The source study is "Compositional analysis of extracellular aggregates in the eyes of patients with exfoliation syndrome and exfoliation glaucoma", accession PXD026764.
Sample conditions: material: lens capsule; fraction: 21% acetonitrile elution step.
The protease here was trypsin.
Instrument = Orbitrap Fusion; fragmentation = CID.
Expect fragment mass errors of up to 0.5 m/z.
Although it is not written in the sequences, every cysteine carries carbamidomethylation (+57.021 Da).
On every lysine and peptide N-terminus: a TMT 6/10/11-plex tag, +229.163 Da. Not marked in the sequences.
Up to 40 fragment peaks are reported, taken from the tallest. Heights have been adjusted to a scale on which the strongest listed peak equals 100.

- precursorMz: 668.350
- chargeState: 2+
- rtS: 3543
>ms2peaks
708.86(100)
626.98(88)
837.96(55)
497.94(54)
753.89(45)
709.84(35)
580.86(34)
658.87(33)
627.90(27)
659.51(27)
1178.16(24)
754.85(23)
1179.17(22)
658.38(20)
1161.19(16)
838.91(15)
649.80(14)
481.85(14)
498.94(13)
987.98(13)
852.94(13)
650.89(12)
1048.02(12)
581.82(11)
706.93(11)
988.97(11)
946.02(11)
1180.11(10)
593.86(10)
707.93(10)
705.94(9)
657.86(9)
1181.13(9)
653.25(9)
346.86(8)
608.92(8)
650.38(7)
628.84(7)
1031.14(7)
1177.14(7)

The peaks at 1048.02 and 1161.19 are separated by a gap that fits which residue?
The difference is 113.17, which corresponds to leucine or isoleucine (L/I), residue mass 113.08.

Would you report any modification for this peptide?
None.

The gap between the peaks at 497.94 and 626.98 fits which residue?
Delta = 129.04; match: glutamate (E) (residue mass 129.04).

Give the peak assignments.
497.94 → y(4)
626.98 → y(5) +E
946.02 → y(8) +FGD
593.86 → b(3) +CFG
708.86 → b(4) +D
837.96 → b(5) +E
1048.02 → b(7) +PL
1161.19 → b(8) +L
1031.14 → b(7)-NH3
658.87 → precursor-H2O^2
498.94 → y(4)+i
627.90 → y(5)+i
709.84 → b(4)+i
838.91 → b(5)+i

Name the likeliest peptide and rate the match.
CFGDEPLLR
Assignment confidence: firm, 98%

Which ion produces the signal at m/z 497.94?
The ion y(4) accounts for m/z 497.94: the last 4 residues (PLLR), charge 1+.

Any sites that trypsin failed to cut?
The peptide contains none.

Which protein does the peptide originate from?
Galactose-3-O-sulfotransferase 3 (GAL3ST3, Q96A11), residues 335 to 343.